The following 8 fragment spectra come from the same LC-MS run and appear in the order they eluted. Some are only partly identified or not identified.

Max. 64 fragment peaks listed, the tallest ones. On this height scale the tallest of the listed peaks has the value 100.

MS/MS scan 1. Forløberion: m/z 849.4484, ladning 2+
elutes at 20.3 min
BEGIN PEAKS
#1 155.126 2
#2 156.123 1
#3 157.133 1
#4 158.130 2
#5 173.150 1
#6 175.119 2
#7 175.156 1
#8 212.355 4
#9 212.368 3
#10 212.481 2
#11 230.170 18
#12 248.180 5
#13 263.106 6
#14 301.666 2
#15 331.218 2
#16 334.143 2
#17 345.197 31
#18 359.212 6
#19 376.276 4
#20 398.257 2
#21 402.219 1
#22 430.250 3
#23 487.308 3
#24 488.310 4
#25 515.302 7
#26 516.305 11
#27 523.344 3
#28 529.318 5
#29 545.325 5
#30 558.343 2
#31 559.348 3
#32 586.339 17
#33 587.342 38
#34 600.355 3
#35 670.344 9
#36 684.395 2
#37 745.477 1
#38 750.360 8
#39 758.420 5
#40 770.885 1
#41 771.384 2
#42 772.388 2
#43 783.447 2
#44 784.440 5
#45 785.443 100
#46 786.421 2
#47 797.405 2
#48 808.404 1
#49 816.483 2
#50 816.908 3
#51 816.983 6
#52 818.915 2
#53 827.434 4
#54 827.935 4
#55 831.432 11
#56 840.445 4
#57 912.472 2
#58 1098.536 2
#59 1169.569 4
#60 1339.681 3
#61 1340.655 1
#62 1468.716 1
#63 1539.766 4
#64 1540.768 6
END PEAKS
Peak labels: 376.276 y1 +K(+229.16); 523.344 y2 +F; 912.472 y5 +THE(+21.98); 1098.536 y7 +GE; 1169.569 y8 +A; 1339.681 y10 +AV; 670.344 y10 2+; 359.212 b1 +(+229.16)-E; 430.250 b2 +A; 529.318 b3 +V; 600.355 b4 +A; 786.421 b6 +GE; 331.218 a1; 758.420 a6; 840.445 parent-H2O 2+; 230.170 intact tag
First choice: (+229.16)-EAVAGETHEFK(+229.16) with a sodium ion in place of a proton (+21.982 Da); the site is not settled
Probability: 40%

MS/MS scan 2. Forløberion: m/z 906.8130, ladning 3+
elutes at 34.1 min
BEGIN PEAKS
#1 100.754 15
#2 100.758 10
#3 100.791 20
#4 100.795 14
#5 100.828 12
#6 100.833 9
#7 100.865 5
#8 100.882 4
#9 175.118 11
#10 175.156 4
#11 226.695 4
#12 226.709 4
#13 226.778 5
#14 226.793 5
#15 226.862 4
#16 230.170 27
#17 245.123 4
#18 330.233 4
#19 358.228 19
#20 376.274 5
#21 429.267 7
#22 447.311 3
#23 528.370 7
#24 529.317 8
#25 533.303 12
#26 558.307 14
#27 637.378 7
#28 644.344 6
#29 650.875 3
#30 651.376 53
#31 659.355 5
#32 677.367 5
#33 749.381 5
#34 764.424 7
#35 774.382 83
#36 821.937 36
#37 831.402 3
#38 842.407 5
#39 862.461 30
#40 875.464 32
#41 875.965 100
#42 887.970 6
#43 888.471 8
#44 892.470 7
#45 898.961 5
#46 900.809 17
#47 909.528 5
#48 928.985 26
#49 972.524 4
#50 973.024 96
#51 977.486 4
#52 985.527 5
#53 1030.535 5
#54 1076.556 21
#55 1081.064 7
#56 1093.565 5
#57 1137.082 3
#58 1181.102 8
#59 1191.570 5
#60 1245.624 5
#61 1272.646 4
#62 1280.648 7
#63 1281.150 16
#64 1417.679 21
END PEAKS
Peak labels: 175.118 y1 +R; 533.303 y5; 749.381 y7 +SE; 862.461 y8 +I; 977.486 y9 +D; 1076.556 y10 +V; 1417.679 y13 +PED; 887.970 y14 2+ +K(+229.16); 973.024 y16 2+ +GL; 1030.535 y17 2+ +N(+0.98); 1081.064 y18 2+ +T; 1181.102 y20 2+ +AE; 358.228 b1 +(+229.16)-Q; 429.267 b2 +A; 558.307 b3 +E; 659.355 b4 +T; 774.382 b5 +N(+0.98); 831.402 b6 +G; 651.376 b8 2+ +LK(+229.16); 764.424 b10 2+ +PE; 821.937 b11 2+ +D; 928.985 b13 2+ +VD; 985.527 b14 2+ +I; 1093.565 b16 2+ +SE; 1137.082 b17 2+ +S; 1272.646 b20 2+ +ALS; 245.123 y2-NH3; 330.233 a1; 900.809 parent-H2O 3+; 528.370 GLK(+229.16) internal; 230.170 intact tag; 888.471 y14 2+ 13C
First choice: (+229.16)-QAETN(+0.98)GLK(+229.16)PEDVDISESALSR
Probability: 99%
Chemical formula: C109[13C]8H194N28[15N]2O43
Cleavages seen: 16 of 20
Order not shown by the fragments: P9-E10, S15-E16, A18-S20

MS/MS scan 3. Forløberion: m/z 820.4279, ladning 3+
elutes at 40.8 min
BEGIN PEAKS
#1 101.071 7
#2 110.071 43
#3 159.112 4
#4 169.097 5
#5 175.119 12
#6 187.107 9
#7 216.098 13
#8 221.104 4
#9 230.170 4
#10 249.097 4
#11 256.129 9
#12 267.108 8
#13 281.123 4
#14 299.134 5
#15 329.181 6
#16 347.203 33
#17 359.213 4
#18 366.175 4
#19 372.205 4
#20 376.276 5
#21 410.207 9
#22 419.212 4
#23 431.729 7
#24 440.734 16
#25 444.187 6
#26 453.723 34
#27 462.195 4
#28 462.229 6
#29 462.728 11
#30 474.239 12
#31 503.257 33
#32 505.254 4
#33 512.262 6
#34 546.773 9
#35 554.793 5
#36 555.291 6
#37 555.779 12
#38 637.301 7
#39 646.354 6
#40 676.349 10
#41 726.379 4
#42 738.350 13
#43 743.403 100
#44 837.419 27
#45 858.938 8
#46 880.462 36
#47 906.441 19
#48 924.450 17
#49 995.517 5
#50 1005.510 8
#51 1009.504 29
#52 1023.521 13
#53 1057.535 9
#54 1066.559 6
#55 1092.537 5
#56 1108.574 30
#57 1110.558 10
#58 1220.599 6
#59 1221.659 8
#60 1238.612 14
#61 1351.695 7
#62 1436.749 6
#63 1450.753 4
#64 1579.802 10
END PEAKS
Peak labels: 175.119 y1 +R; 347.203 y3 +AT; 462.229 y4 +D; 646.354 y6 +AL; 743.403 y7 +P; 372.205 y7 2+; 880.462 y8 +H; 440.734 y8 2+; 1009.504 y9 +E; 505.254 y9 2+; 1108.574 y10 +V; 554.793 y10 2+; 1221.659 y11 +I; 1436.749 y13 +SQ; 359.213 b1 +(+229.16)-E; 474.239 b2 +D; 637.301 b3 +Y; 738.350 b4 +T; 837.419 b5 +V; 924.450 b6 +S; 1023.521 b7 +V; 1110.558 b8 +S; 1238.612 b9 +Q; 1351.695 b10 +I; 1450.753 b11 +V; 1579.802 b12 +E; 858.938 b13 2+ +H; 726.379 y7-NH3; 431.729 y8-H2O 2+; 906.441 b6-H2O; 1005.510 b7-H2O; 1220.599 b9-H2O; 995.517 a7; 159.112 VS-CO internal; 169.097 PA internal; 187.107 VS internal; 216.098 SQ internal; 249.097 EH-H2O internal; 267.108 EH internal; 329.181 SQI internal; 366.175 VEH internal; 101.071 imm. Q; 110.071 imm. H; 230.170 intact tag; 555.291 y10 2+ 13C
First choice: (+229.16)-EDYTVSVSQIVEHPALDATR
Probability: 99%
Chemical formula: C104[13C]4H172N27[15N]O37
Cleavages seen: 17 of 19
Peptide ends: one end was not made by the enzyme
Order not shown by the fragments: A15-L16, A18-T19

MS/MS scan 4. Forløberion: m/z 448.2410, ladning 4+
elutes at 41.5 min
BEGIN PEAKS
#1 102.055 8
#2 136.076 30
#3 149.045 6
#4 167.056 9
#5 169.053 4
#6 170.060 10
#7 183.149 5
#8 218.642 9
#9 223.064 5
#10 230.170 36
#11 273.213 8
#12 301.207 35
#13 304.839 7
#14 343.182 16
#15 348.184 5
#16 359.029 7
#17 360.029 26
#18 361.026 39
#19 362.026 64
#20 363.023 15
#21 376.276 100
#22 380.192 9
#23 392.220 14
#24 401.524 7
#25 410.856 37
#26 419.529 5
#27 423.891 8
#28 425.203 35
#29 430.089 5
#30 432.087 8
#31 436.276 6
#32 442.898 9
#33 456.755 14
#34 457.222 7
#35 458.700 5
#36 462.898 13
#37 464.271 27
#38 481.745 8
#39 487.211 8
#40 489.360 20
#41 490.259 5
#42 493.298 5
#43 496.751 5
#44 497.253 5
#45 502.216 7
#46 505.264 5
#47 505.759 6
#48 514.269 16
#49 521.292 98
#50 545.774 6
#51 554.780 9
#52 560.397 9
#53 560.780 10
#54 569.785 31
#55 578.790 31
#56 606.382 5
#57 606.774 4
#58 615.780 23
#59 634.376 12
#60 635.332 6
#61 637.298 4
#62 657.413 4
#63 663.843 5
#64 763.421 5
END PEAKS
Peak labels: 376.276 y1 +K(+229.16); 489.360 y2 +I; 560.397 y3 +A; 514.269 y7 2+; 578.790 y8 2+ +E; 635.332 y9 2+ +L; 663.843 y10 2+ +G; 301.207 b1 +(+229.16)-A; 464.271 b2 +Y; 521.292 b3 +G; 634.376 b4 +L; 763.421 b5 +E; 657.413 y4-NH3; 505.264 y7-H2O 2+; 505.759 y7-NH3 2+; 569.785 y8-H2O 2+; 273.213 a1; 436.276 a2; 493.298 a3; 606.382 a4; 102.055 imm. E; 136.076 imm. Y; 230.170 intact tag
First choice: (+229.16)-AYGLEDSINAIK(+229.16) and a calcium ion in place of two protons (+37.947 Da), position not fixed by the fragments
Probability: 90%

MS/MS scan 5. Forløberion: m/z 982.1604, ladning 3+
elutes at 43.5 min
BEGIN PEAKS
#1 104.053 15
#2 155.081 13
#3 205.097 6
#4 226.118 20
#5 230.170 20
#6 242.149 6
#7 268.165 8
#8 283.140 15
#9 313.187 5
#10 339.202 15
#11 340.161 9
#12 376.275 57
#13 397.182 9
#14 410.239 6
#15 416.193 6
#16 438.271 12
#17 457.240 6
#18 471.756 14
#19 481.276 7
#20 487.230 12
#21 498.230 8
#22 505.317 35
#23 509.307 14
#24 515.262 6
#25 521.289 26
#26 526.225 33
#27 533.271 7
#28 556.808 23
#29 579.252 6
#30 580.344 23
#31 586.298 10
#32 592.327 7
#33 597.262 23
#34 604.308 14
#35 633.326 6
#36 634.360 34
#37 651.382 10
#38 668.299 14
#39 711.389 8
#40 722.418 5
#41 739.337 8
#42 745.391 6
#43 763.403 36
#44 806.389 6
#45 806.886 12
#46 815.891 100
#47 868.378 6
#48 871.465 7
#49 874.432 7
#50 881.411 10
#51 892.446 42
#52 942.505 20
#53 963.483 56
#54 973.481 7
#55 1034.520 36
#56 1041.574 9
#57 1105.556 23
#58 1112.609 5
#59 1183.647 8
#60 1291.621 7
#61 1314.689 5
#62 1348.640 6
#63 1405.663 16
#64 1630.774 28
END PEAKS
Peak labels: 376.275 y1 +K(+229.16); 505.317 y2 +E; 634.360 y3 +E; 763.403 y4 +E; 892.446 y5 +E; 963.483 y6 +A; 1034.520 y7 +A; 1105.556 y8 +A; 1291.621 y10 +GE; 1348.640 y11 +G; 1405.663 y12 +G; 1630.774 y15 +PGA; 815.891 y15 2+; 881.411 y16 2+ +M; 205.097 b2 +FG; 533.271 b6; 604.308 b7 +A; 871.465 b10 +PVA; 942.505 b11 +A; 1041.574 b12 +V; 1112.609 b13 +A; 1183.647 b14 +A; 1314.689 b15 +M; 745.391 y4-H2O; 874.432 y5-H2O; 806.886 y15-H2O 2+; 515.262 b6-H2O; 586.298 b7-H2O; 155.081 PG internal; 226.118 PGA internal; 242.149 VAA internal; 268.165 APV internal; 283.140 PGAG internal; 313.187 AAVA internal; 339.202 AAPV internal; 340.161 PGAGG internal; 397.182 PGAGGG internal; 438.271 PVAAV internal; 509.307 PVAAVA internal; 104.053 imm. M; 230.170 intact tag
First choice: FGVSAAAPVAAVAAMPGAGGGEAAAEEEEK(+229.16)
Probability: 99%
Chemical formula: C124[13C]4H203N32[15N]O44S
Cleavages seen: 20 of 29
Order not shown by the fragments: F1-G2, V3-A6, P8-A10, P16-A18, G21-E22

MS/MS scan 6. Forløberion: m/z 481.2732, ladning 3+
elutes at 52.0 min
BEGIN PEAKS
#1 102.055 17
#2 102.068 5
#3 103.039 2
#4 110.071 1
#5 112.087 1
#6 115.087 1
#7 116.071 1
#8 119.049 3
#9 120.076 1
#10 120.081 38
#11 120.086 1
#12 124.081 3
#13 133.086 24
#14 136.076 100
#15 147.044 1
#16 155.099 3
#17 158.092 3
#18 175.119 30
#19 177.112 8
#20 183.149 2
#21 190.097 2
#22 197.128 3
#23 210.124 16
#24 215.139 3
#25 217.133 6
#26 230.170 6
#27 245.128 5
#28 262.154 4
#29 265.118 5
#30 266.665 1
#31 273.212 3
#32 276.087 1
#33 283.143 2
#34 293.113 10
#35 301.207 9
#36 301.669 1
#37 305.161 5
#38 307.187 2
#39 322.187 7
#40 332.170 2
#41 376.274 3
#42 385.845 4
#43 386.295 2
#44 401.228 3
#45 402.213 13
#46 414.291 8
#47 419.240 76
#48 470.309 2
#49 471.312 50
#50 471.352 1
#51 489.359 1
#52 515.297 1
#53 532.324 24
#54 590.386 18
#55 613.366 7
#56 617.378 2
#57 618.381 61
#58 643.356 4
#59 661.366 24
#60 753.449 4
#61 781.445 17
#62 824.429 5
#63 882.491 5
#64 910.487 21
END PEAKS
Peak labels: 175.119 y1 +R; 322.187 y2 +F; 419.240 y3 +P; 210.124 y3 2+; 532.324 y4 +I; 266.665 y4 2+; 661.366 y5 +E; 824.429 y6 +Y; 301.207 b1 +(+229.16)-A; 414.291 b2 +L; 471.312 b3 +G; 618.381 b4 +F; 781.445 b5 +Y; 910.487 b6 +E; 158.092 y1-NH3; 305.161 y2-NH3; 401.228 y3-H2O; 402.213 y3-NH3; 515.297 y4-NH3; 643.356 y5-H2O; 273.212 a1; 386.295 a2; 590.386 a4; 753.449 a5; 882.491 a6; 217.133 PF-CO internal; 245.128 PF internal; 265.118 YE-CO internal; 293.113 YE internal; 102.055 imm. E; 112.087 imm. R-NH3; 120.081 imm. F; 136.076 imm. Y; 230.170 intact tag
First choice: (+229.16)-ALGFYEIPFR
Probability: 99%
Chemical formula: C68[13C]4H105N14[15N]O16
Cleavages seen: 9 of 9
Order not shown by the fragments: none

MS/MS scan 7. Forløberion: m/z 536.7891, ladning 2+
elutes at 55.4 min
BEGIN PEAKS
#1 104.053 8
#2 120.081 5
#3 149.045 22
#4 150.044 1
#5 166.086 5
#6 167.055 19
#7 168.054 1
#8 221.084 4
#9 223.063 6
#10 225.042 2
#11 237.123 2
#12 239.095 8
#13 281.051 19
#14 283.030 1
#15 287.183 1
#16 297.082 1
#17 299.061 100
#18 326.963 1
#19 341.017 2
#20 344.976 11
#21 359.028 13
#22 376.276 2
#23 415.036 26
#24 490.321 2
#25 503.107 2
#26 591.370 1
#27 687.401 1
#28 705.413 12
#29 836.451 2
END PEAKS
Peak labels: 166.086 y1 +F; 237.123 y2 +A; 490.321 b2 +(+229.16)-FI; 591.370 b3 +T; 705.413 b4 +N; 836.451 b5 +M; 687.401 b4-H2O; 104.053 imm. M; 120.081 imm. F
First choice: (+229.16)-FITNMAF
Probability: 80%

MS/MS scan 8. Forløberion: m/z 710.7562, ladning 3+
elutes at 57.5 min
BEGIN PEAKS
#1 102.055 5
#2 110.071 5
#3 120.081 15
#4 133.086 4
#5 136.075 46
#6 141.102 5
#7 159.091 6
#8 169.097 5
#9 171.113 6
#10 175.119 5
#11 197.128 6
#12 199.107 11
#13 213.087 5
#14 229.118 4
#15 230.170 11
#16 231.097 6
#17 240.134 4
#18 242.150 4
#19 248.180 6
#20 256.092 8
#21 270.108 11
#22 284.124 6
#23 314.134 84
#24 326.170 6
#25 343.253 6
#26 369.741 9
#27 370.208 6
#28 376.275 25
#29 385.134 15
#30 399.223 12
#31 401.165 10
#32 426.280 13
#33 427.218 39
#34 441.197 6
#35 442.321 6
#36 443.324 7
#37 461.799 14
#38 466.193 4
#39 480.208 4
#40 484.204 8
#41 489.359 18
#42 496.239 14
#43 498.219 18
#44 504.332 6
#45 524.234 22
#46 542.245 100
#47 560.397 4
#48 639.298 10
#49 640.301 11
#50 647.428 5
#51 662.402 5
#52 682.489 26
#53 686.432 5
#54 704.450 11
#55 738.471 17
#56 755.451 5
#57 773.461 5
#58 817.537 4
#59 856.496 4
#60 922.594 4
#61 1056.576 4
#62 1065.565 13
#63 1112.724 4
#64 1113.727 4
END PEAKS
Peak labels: 370.208 y3 +HTL; 242.150 y4 2+ +L; 738.471 b6; 922.594 b8 +IA; 102.055 imm. E; 110.071 imm. H; 230.170 intact tag
First choice: (+229.16)-APVLAGIALVENAAGALHTL
Probability: 50%

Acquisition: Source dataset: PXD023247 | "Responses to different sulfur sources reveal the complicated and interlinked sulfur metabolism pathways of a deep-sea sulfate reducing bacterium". The sample is from Oceanidesulfovibrio marinus. A sulfate-reducing bacterium isolated from deep-sea cold seep sediment was grown in sulfate-reducing medium with different added sulfur sources (sulfate, thiosulfate, sulfite, sulfide) or incubated in situ at a cold seep versus the laboratory, and its proteome was compared by TMT-labelled quantitative proteomics. The runs are high-pH reverse-phase fractions of a pooled TMT-labelled peptide mixture. Sample conditions: run type: fraction series; strain: CS1; material: cells. For digestion, trypsin was used. Acquisition details: instrument Q Exactive Plus, fragmentation HCD.